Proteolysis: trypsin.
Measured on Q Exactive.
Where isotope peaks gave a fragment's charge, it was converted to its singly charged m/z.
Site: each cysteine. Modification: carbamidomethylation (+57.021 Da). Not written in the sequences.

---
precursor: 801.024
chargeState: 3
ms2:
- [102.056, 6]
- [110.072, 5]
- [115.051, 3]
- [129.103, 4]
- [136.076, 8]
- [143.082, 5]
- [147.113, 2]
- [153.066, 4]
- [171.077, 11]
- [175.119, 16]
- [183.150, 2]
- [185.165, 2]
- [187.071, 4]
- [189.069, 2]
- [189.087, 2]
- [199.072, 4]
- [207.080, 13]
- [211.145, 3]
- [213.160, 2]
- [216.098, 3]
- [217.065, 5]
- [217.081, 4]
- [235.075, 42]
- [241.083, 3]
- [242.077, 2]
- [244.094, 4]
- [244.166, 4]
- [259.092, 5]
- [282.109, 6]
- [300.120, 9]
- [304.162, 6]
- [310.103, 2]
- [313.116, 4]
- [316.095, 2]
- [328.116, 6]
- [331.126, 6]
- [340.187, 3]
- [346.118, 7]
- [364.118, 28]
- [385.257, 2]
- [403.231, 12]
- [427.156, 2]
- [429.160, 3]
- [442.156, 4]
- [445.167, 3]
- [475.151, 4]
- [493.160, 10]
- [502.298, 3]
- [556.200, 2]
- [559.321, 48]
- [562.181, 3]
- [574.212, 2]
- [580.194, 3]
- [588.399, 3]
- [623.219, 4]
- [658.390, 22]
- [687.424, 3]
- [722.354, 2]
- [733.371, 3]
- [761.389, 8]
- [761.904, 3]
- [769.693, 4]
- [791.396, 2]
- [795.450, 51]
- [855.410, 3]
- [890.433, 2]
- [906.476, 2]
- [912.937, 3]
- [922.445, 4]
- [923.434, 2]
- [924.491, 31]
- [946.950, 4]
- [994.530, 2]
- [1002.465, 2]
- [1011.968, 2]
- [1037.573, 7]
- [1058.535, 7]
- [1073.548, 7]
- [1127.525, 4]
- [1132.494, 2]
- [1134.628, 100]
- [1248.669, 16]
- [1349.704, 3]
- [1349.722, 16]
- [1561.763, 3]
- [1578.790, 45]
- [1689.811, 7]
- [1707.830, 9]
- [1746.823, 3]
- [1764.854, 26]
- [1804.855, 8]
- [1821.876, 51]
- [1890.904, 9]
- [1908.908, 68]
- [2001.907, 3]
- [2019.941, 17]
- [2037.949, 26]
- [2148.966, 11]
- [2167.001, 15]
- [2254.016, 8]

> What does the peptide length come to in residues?
23 residues in total.

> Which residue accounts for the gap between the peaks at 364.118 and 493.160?
Gap of 129.042 observed, consistent with residue mass 129.043 for glutamate (E).

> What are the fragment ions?
y10 1134.63, y19 1908.91, y7 795.45, y18 1821.88, y5 559.32, y15 1578.79, b2 235.08, y8 924.49, b3 364.12, y20 2037.95, y17 1764.85, y6 658.39, y20-H2O 2019.94, y12 1349.72, y1 175.12, y11 1248.67, y21 2167.00, a2 207.08, y3 403.23, y21-H2O 2148.97, b2-CH4SO 171.08, b4 493.16, y19-H2O 1890.90, y16 1707.83, b3-CH4SO 300.12, y18-NH3 1804.86, y14 2+ 761.39, y22 2254.02, y16-H2O 1689.81, y9 1037.57, y2 304.16, int DTN 331.13, imm(E) 102.06, imm(H) 110.07, b2-H2O 217.07, int EE 259.09, int GE 187.07, int GGE 244.09, int SE-H2O 199.07, y22 2+ 1127.53, b4-H2O 475.15, int DTN-H2O 313.12, int SE 217.08, b5 580.19, b5-H2O 562.18, y15-NH3 1561.76, int PLE 340.19, int GG 115.05, int EE-H2O 241.08, b4-CH4SO 429.16, int PL 211.15, int TN 216.10, y4 502.30, int PL-CO 183.15, int SE-CO 189.09, y8-H2O 906.48

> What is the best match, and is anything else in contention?
* M[+15.9949]SEESGGEGGDTNPLEHVGVVER | near certain

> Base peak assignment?
Ion y10 is the peak at m/z 1134.628: the last 10 residues (PLEHVGVVER), charge 1+.